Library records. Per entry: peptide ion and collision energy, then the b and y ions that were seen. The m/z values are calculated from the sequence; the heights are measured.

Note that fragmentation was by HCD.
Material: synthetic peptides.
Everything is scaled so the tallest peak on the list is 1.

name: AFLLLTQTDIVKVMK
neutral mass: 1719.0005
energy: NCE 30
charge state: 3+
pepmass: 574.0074
mass      rel. int. label
-----------------------------
147.113   0.53      y1
219.113   1.00      b2
278.153   0.22      y2
332.197   0.48      b3
377.222   0.08      y3
445.281   0.08      b4
505.317   0.07      y4
531.305   0.17      y9²⁺
581.829   0.82      y10²⁺
604.385   0.07      y5
638.371   0.77      y11²⁺
694.913   0.65      y12²⁺
717.469   0.20      y6
721.935   0.17      b13²⁺
751.455   0.54      y13²⁺
832.496   0.22      y7
933.544   0.46      y8
1061.602  0.18      y9
1162.650  0.32      y10
//

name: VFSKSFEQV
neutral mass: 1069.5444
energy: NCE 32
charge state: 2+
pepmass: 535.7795
mass      rel. int. label
-----------------------------
118.086   0.33      y1
246.145   0.18      y2
247.144   0.46      b2
334.176   0.06      b3
375.187   0.03      y3
412.711   0.02      y7²⁺
413.211   0.03      b7²⁺
462.271   0.04      b4
477.240   0.01      b8²⁺
486.245   0.01      y8²⁺
522.256   0.03      y4
549.303   0.07      b5
609.288   0.05      y5
696.372   0.09      b6
737.383   0.14      y6
824.415   1.00      y7
825.414   0.57      b7
953.473   0.14      b8
971.483   0.33      y8
//

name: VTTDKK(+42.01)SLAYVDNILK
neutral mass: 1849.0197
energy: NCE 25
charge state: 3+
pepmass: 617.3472
mass      rel. int. label
-----------------------------
147.113   0.06      y1
201.123   0.24      b2
260.197   0.05      y2
351.213   0.03      y6²⁺
358.203   0.02      b6²⁺
401.719   0.06      b7²⁺
432.745   0.19      y7²⁺
458.261   0.13      b8²⁺
468.263   0.05      y8²⁺
487.324   0.05      y4
493.779   0.17      b9²⁺
575.311   0.07      b10²⁺
602.351   0.33      y5
701.419   0.51      y6
715.398   0.06      b6
717.422   0.06      y12²⁺
739.380   0.02      b13²⁺
774.935   0.12      y13²⁺
795.922   0.04      b14²⁺
802.430   0.15      b7
825.459   1.00      y14²⁺
864.483   0.75      y7
875.983   0.43      y15²⁺
915.515   0.13      b8
935.520   0.46      y8
986.552   0.22      b9
1048.604  0.05      y9
1135.636  0.05      y10
1149.615  0.04      b10
1305.741  0.02      y11
//

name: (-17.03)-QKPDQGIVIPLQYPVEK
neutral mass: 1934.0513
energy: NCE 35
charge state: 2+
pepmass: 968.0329
mass      rel. int. label
-----------------------------
147.113   0.05      y1
240.134   0.20      b2
276.155   0.23      y2
337.187   0.04      b3
375.224   0.06      y3
425.227   0.01      b8²⁺
452.214   0.15      b4
472.277   1.00      y4
580.273   0.04      b5
635.340   0.28      y5
637.294   0.05      b6
750.378   0.10      b7
763.398   0.06      y6
848.469   0.01      y15²⁺
849.446   0.12      b8
876.483   0.03      y7
962.531   0.17      b9
973.535   0.56      y8
1059.583  0.01      b10
1086.619  0.14      y9
1172.667  0.02      b11
1185.688  0.12      y10
1298.772  0.02      y11
1300.726  0.03      b12
1355.793  0.05      y12
1463.789  0.02      b13
//

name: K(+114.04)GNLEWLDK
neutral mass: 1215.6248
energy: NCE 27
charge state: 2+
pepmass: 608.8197
mass      rel. int. label
-----------------------------
147.113   0.42      y1
262.140   1.00      y2
300.167   0.15      b2
375.224   0.61      y3
414.210   0.28      b3
527.294   0.24      b4
561.303   0.72      y4
656.336   0.42      b5
690.346   0.52      y5
803.430   0.39      y6
842.416   0.48      b6
917.473   0.60      y7
955.500   0.54      b7
974.494   0.83      y8
1070.526  0.39      b8
//

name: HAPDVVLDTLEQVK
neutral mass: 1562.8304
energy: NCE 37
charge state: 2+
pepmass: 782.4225
mass      rel. int. label
-----------------------------
147.113   0.05      y1
209.103   1.00      b2
246.181   0.04      y2
366.706   0.02      b7²⁺
374.240   0.04      y3
421.183   0.02      b4
503.282   0.06      y4
520.251   0.03      b5
616.366   0.04      y5
619.320   0.06      b6
717.414   0.09      y6
732.404   0.02      b7
832.441   0.06      y7
847.431   0.03      b8
945.525   0.07      y8
948.479   0.02      b9
1044.594  0.05      y9
1061.563  0.01      b10
1143.662  0.03      y10
1190.605  0.02      b11
1258.689  0.02      y11
1355.742  0.16      y12
1426.779  0.02      y13
//